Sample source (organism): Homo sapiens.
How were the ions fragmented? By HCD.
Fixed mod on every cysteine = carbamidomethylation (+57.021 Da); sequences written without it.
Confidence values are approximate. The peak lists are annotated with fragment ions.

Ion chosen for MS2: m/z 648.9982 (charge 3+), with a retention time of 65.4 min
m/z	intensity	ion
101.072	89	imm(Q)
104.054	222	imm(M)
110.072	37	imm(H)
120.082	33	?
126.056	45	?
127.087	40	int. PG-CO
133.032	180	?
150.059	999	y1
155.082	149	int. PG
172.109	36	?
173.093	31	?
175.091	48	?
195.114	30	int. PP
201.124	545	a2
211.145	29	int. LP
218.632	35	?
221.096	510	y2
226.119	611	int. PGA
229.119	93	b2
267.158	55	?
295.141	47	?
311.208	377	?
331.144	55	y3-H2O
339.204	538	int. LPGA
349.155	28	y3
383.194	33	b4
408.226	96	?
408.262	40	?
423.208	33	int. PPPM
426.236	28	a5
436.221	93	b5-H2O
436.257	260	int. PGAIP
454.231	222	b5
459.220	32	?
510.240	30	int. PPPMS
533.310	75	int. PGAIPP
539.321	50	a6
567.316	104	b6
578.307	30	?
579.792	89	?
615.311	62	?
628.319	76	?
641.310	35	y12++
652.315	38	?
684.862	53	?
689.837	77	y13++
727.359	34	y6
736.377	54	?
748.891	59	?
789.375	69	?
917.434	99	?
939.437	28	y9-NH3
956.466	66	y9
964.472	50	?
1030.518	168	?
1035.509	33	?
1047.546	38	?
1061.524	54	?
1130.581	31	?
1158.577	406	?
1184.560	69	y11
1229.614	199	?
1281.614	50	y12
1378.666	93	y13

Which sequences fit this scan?
DLPGAIPPPMSAAHQLQAM, probability 99%

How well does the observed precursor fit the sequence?
Error +6.7 ppm vs. calculated m/z 648.9939.